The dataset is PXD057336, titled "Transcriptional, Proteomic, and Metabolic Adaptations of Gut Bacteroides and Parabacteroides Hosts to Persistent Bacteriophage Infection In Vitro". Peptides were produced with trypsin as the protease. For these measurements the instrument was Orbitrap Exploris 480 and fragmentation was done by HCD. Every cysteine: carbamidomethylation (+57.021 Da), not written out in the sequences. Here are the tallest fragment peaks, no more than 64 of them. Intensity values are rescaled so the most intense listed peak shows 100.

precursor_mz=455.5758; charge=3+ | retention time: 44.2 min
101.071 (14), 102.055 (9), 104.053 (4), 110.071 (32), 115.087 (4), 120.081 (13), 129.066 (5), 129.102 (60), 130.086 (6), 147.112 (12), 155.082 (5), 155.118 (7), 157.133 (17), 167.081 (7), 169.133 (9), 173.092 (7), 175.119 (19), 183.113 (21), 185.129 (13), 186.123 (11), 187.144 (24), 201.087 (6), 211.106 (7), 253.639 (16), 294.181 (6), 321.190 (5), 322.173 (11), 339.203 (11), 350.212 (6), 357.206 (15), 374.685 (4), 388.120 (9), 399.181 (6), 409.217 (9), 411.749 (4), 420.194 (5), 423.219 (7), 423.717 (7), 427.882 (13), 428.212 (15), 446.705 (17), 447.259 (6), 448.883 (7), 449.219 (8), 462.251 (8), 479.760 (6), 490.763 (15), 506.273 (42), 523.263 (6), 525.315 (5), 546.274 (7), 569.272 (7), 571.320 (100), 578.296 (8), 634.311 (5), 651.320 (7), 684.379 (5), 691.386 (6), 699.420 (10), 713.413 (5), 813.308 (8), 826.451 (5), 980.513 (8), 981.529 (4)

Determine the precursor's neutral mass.
(m/z − 1.00728) × 3 = 1363.706 Da.

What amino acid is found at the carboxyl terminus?
Lysine (K)

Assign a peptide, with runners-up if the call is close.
{"LAAEGPSDVHLQK": "very strong, 99%"}

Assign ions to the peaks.
147.112 y1 | 525.315 y4 | 826.451 y7 | 462.251 y8(2+) | 980.513 y9 | 490.763 y9(2+) | 185.129 b2 | 129.102 y1-H2O | 130.086 y1-NH3 | 546.274 y10-H2O(2+) | 157.133 a2 | 101.071 immonium Q | 102.055 immonium E | 110.071 immonium H